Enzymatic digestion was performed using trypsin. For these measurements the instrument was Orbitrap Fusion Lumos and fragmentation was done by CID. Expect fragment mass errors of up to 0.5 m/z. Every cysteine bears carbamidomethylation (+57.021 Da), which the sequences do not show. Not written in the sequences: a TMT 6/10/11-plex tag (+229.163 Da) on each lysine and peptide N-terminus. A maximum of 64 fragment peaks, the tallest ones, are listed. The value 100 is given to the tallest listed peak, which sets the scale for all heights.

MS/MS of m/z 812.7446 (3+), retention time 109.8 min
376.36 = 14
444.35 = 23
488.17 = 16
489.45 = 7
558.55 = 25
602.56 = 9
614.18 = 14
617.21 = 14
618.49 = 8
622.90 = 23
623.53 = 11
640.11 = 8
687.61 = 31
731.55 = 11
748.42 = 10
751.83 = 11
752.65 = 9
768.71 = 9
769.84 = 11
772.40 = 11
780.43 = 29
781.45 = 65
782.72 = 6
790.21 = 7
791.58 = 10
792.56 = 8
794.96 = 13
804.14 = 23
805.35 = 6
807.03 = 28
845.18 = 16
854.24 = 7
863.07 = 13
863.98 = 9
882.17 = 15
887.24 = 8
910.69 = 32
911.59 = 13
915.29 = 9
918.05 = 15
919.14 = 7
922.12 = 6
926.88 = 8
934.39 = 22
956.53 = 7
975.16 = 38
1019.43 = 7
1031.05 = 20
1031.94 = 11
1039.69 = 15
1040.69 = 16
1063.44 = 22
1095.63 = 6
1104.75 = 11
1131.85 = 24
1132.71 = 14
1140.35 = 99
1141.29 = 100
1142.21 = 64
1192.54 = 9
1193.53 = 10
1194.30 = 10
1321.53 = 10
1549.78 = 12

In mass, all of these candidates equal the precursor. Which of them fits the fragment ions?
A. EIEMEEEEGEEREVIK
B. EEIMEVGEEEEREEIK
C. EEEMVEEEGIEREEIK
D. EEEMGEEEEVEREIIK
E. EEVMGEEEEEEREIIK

The answer is D, EEEMGEEEEVEREIIK. For the b and y ions, the match counts are 6 for A, 9 for B, 12 for C, 25 for D and 12 for E.

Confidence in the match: very high
Ion assignments:
y_1+ +K 376.36
y_2+ +I 489.45
y_3+ +I 602.56
y_4+ +E 731.55
y_5++ +R 444.35
y_7++ +VE 558.55
y_8++ +E 622.90
y_9++ +E 687.61
y_10++ +E 751.83
y_12++ +GE 845.18
y_13++ +M 910.69
y_14++ +E 975.16
y_15++ +E 1039.69
b_2+ +EE 488.17
b_3+ +E 617.21
b_4+ +M 748.42
b_6+ +GE 934.39
b_7+ +E 1063.44
b_8+ +E 1192.54
b_9+ +E 1321.53
b_11+ +VE 1549.78
b_13++ +RE 918.05
parent-H2O+++ 807.03